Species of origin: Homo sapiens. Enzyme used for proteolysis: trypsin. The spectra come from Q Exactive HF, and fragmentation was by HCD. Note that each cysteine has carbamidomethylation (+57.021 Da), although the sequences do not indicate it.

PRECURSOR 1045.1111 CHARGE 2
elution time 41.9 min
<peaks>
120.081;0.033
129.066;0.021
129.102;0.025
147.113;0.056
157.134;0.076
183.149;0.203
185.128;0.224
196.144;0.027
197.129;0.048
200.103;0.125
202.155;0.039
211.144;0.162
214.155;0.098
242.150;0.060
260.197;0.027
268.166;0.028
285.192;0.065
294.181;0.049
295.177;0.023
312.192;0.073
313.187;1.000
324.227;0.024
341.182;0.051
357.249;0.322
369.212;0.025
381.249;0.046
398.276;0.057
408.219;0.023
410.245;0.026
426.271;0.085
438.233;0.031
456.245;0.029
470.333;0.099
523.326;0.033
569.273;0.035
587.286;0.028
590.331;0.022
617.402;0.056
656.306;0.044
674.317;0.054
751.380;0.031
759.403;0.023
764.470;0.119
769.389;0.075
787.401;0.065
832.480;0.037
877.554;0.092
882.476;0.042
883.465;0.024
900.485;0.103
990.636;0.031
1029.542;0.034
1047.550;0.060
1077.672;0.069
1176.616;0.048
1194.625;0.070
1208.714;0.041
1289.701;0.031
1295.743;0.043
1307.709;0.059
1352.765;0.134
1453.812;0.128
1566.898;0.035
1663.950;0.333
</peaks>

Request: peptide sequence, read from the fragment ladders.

The 2+ precursor ion, m/z 1045.1111, has neutral mass 2088.208 Da.

y series (read from the C-terminus; start 19.018, water plus a proton):
y1 147.113: +128.095 = K
y2 260.197: +113.084 = L/I
y3 357.249: +97.052 = P
y4 470.333: +113.084 = L/I
y5 617.402: +147.069 = F
y6 764.470: +147.068 = F
y7 877.554: +113.084 = L/I
y8 990.636: +113.082 = L/I
y9 1077.672: +87.036 = S
y10 1208.714: +131.042 = M
y11 1295.743: +87.029 = S
y12 1352.765: +57.022 = G
y13 1453.812: +101.047 = T
y14 1566.898: +113.086 = L/I
y15 1663.950: +97.052 = P
End of the y ladder to MH+: 425.26 = a gap of unknown composition

Starting from a proton (1.007), the b series reads from the N-terminus:
b2 185.128: +184.121 = a mass that would fit A + L/I
b3 313.187: +128.059 = Q
b4 426.271: +113.084 = L/I
b5 523.326: +97.055 = P

Together the steps give {184.121}QLPLTGSMSLLFFLPLK, with each open stretch written as its mass. Any L could be I.

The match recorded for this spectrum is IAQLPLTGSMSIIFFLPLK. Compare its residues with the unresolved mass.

184.121: IA, 184.121 by calculation
Whole peptide: calculated 2088.206 Da, measured 2088.208.

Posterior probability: 99%
Interpreted peaks:
immonium F 120.081
y1-H2O 129.102
y1 147.113
a2 157.134
internal-LP-CO 183.149
b2 185.128
internal-AQ 200.103
internal-LP 211.144
internal-QL-CO 214.155
internal-QL 242.150
y2 260.197
a3 285.192
internal-PLT-H2O 294.181
b3-H2O 295.177
internal-PLT 312.192
b3 313.187
internal-LPL 324.227
y3 357.249
internal-PLTG 369.212
a4 398.276
b4 426.271
internal-PLTGS 456.245
y4 470.333
b5 523.326
internal-PLTGSM 587.286
y5 617.402
y6 764.470
y15^2 832.480
y7 877.554
y8 990.636
y9 1077.672
y10 1208.714
y11 1295.743
y12 1352.765
y13 1453.812
y14 1566.898
y15 1663.950